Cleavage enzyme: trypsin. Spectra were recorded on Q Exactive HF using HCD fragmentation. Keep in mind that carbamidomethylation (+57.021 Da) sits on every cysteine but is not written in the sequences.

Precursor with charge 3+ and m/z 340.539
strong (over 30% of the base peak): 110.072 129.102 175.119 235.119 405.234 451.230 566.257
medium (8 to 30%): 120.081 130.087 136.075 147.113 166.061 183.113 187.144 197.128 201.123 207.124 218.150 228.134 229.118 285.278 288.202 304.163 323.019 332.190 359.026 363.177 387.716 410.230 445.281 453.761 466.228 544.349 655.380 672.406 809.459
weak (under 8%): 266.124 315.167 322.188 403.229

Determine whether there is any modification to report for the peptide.
No modifications to list.

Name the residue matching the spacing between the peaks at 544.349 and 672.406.
The match is glutamine (Q): gap 128.057, residue mass 128.059.

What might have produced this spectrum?
LPHQVLNAK [confident]

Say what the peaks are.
{"imm H": 110.072, "y1-H2O+": 129.102, "y1-NH3+": 130.087, "y1+": 147.113, "y2-NH3+": 201.123, "y2+": 218.150, "y3-NH3+": 315.167, "y3+": 332.190, "int. PHQ": 363.177, "y7++": 405.234, "y4+": 445.281, "y8++": 453.761, "y5+": 544.349, "y6-NH3+": 655.380, "y6+": 672.406, "y7+": 809.459}